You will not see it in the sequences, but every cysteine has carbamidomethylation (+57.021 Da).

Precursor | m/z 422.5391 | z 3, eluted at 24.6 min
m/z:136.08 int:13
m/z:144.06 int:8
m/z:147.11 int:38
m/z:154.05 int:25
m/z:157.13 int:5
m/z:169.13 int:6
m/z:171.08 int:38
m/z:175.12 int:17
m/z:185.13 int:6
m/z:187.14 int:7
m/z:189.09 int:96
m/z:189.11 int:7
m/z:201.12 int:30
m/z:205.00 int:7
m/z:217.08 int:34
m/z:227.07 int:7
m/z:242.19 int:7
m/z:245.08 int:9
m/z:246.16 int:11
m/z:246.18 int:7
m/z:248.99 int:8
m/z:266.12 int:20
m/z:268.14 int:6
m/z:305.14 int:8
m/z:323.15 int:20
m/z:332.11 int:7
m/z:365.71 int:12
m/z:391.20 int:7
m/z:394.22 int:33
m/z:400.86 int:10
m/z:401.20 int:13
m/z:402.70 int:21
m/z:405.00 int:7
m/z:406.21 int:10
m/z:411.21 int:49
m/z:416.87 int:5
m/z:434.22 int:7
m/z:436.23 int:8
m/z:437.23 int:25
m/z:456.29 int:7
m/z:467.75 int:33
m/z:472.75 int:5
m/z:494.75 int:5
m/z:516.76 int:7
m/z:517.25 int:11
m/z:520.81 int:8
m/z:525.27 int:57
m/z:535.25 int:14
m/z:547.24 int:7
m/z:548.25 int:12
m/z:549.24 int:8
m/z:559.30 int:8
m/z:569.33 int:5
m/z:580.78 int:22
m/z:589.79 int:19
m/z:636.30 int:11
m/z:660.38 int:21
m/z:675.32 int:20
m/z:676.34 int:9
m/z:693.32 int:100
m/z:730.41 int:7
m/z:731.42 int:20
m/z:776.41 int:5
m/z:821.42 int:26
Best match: SEDLKGTECVK
ID confidence: 0.99
Calculated monoisotopic mass: 1264.5969 Da | Share of listed intensity explained: 52% | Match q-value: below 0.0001 | Organism: Cricetulus griseus | Measured neutral mass: 1264.595 Da
Annotated peaks:
m/z:136.08 int:13 id:none
m/z:144.06 int:8 id:none
m/z:147.11 int:38 id:y1
m/z:154.05 int:25 id:none
m/z:157.13 int:5 id:none
m/z:169.13 int:6 id:none
m/z:171.08 int:38 id:none
m/z:175.12 int:17 id:none
m/z:185.13 int:6 id:none
m/z:187.14 int:7 id:none
m/z:189.09 int:96 id:a2
m/z:189.11 int:7 id:none
m/z:201.12 int:30 id:none
m/z:205.00 int:7 id:none
m/z:217.08 int:34 id:b2
m/z:227.07 int:7 id:ED-H2O internal
m/z:242.19 int:7 id:LK internal
m/z:245.08 int:9 id:ED internal
m/z:246.16 int:11 id:none
m/z:246.18 int:7 id:y2
m/z:248.99 int:8 id:none
m/z:266.12 int:20 id:none
m/z:268.14 int:6 id:none
m/z:305.14 int:8 id:none
m/z:323.15 int:20 id:none
m/z:332.11 int:7 id:b3
m/z:365.71 int:12 id:none
m/z:391.20 int:7 id:none
m/z:394.22 int:33 id:none
m/z:400.86 int:10 id:none
m/z:401.20 int:13 id:none
m/z:402.70 int:21 id:y7-NH3(2+)
m/z:405.00 int:7 id:none
m/z:406.21 int:10 id:y3
m/z:411.21 int:49 id:y7(2+)
m/z:416.87 int:5 id:none
m/z:434.22 int:7 id:none
m/z:436.23 int:8 id:none
m/z:437.23 int:25 id:none
m/z:456.29 int:7 id:none
m/z:467.75 int:33 id:y8(2+)
m/z:472.75 int:5 id:none
m/z:494.75 int:5 id:none
m/z:516.76 int:7 id:y9-NH3(2+)
m/z:517.25 int:11 id:none
m/z:520.81 int:8 id:none
m/z:525.27 int:57 id:y9(2+)
m/z:535.25 int:14 id:y4
m/z:547.24 int:7 id:none
m/z:548.25 int:12 id:none
m/z:549.24 int:8 id:none
m/z:559.30 int:8 id:none
m/z:569.33 int:5 id:none
m/z:580.78 int:22 id:y10-H2O(2+)
m/z:589.79 int:19 id:y10(2+)
m/z:636.30 int:11 id:y5
m/z:660.38 int:21 id:none
m/z:675.32 int:20 id:none
m/z:676.34 int:9 id:none
m/z:693.32 int:100 id:y6
m/z:730.41 int:7 id:none
m/z:731.42 int:20 id:none
m/z:776.41 int:5 id:none
m/z:821.42 int:26 id:y7

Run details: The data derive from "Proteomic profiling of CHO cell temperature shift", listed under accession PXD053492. Material from Cricetulus griseus was analysed. Recorded for this sample: strain: CHO-K1 (monoclonal antibody producing); material: cells; medium: SFM-II; treatment: 37 °C (no shift). The peptides result from digestion with trypsin. Spectra from Orbitrap Eclipse, fragmentation method HCD.